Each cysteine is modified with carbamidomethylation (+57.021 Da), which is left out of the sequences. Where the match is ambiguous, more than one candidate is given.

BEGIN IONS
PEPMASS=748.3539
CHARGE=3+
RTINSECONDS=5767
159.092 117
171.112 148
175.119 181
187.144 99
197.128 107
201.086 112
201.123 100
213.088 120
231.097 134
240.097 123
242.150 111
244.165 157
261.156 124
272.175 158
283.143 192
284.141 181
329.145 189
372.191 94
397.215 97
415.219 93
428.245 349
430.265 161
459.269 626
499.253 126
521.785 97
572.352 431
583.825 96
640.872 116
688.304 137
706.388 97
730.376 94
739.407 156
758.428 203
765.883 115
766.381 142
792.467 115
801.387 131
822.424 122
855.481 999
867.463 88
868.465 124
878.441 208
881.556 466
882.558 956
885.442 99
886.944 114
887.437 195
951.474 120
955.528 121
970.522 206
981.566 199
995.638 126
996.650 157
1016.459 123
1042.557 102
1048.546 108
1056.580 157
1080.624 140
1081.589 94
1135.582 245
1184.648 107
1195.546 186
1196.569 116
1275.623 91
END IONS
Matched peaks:
imm(W)	159.09
y1	175.12
int. QEA	329.15
y7++	428.25
y4	459.27
y5	572.35
y6	758.43
y7	855.48
y8	970.52
b10	1016.46
Sequence: GATSLEQEAEEQDPWLGVQR
Confidence: very likely, 90%
Precursor mass error: -4.6 ppm
Share of listed intensity explained: 30%
Backbone bonds with an ion: 7 of 19
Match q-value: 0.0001
Neutral mass: 2242.040 Da
Residues the ladder does not order: G1-E10, E11-Q12, G17-Q19

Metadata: The biological source of the sample is Cricetulus griseus. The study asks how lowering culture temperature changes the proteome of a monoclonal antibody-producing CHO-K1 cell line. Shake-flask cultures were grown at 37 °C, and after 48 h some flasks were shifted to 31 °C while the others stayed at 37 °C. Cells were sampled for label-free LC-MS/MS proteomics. Sample conditions: strain: CHO-K1 (monoclonal antibody producing); material: cells; medium: SFM-II; treatment: temperature shift to 31 °C. Cleavage enzyme: trypsin. Data were collected with HCD fragmentation on Orbitrap Eclipse.